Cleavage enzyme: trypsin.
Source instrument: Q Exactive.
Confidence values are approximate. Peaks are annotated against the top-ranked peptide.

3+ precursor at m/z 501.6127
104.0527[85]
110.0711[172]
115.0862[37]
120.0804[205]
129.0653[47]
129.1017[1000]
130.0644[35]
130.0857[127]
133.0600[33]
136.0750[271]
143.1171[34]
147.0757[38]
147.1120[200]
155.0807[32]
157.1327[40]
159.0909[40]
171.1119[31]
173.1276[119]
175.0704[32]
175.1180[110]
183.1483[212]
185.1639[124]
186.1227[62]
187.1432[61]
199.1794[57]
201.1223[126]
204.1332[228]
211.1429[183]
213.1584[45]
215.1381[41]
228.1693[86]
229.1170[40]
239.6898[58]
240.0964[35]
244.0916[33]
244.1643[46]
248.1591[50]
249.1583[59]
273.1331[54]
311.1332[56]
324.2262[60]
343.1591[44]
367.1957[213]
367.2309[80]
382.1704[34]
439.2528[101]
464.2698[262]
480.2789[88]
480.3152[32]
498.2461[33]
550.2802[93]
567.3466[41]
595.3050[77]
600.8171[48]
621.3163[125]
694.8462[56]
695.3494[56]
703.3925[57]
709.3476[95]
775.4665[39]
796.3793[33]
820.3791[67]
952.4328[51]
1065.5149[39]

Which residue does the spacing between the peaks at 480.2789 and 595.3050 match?
Delta = 115.0261; match: aspartate (D) (residue mass 115.0269).

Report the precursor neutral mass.
(m/z − 1.00728) × 3 = 1501.816 Da.

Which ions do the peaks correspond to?
147.1120 [y1 +K]; 204.1332 [y2 +G]; 367.1957 [y3 +Y]; 480.2789 [y4 +L]; 595.3050 [y5 +D]; 709.3476 [y6 +N]; 952.4328 [y8 +DQ]; 1065.5149 [y9 +L]; 228.1693 [b2 +VK]; 129.1017 [y1-H2O]; 130.0857 [y1-NH3]; 186.1227 [y2-H2O]; 820.3791 [y7-NH3]; 211.1429 [b2-NH3]; 324.2262 [int(PLL)]; 343.1591 [int(NDL)]; 439.2528 [int(PLLD)]; 136.0750 [immonium Y]

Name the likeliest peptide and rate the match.
VKPLLDQNDLYGK
Conf.: 99%

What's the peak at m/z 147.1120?
At m/z 147.1120: y1, corresponding to the last residue (K), charge 1+.

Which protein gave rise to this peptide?
Splicing factor 3a, subunit 3 (SF3A3, A0A671W3R5), residues 200 to 212.

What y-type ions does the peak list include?
y1, y2, y3, y4, y5, y6, y8 and y9.

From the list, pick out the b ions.
b2.